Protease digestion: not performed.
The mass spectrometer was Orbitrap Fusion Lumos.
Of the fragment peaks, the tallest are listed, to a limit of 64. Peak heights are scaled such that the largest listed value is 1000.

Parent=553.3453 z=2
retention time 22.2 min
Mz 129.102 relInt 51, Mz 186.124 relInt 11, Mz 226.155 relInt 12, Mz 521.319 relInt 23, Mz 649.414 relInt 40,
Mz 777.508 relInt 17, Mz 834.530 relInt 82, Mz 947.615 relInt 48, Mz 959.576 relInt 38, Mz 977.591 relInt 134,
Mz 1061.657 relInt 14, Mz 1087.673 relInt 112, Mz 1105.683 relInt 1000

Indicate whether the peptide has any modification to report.
None to report.

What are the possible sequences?
GTIGKKFARK
How sure: confident, 99%

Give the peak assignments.
y4 521.319
y5 649.414
y6 777.508
y7 834.530
y8 947.615
b9 959.576
y1-H2O 129.102
precursor 1105.683

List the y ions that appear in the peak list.
y4, y5, y6, y7 and y8.

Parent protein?
M-phase phosphoprotein 6 (MPHOSPH6, Q99547), residues 123 to 132.

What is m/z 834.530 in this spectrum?
Identity of m/z 834.530: y7 - the last 7 residues (GKKFARK), charge 1+.